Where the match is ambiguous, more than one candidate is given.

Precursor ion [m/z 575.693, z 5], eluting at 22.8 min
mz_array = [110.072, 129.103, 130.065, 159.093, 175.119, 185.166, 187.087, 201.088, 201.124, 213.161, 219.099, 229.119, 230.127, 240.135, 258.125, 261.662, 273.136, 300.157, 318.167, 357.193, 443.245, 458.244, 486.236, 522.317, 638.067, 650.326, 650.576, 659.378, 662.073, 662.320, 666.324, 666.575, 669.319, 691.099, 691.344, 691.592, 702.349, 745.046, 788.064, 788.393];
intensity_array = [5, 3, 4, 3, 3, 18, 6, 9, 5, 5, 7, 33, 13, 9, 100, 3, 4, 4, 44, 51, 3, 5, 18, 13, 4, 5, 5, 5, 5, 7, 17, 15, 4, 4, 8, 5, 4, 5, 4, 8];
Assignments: 175.119 (y1) | 522.317 (y4) | 261.662 (y4^2+) | 659.378 (y5) | 443.245 (y7^2+) | 666.324 (y11^2+) | 669.319 (y16^3+) | 702.349 (y17^3+) | 745.046 (y18^3+) | 788.064 (y19^3+) | 213.161 (b2) | 185.166 (a2) | 110.072 (imm(H)) | 159.093 (imm(W)) | 788.393 (y19^3+ M+1)
Ranking:
- LVNWEKVENFRQNAM[Oxidation]NPEHPHIR (confidence 90%)
Elemental formula: C126H192N40O36S; Cleavages seen: 10 of 22; Protein match: Pyruvate:ferredoxin oxidoreductase (poR, Q726T1); Location: 194-216; Organism: Nitratidesulfovibrio vulgaris

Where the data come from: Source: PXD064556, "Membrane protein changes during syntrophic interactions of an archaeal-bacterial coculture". Organisms in this study: Nitratidesulfovibrio vulgaris str. Hildenborough and Methanococcus maripaludis S2. The sample: material: whole cells; medium: CCMA medium, anaerobic, 37 °C; time: stationary phase. Cleaved with trypsin. Peptides were fragmented with HCD and the spectra were recorded on Orbitrap Exploris 480.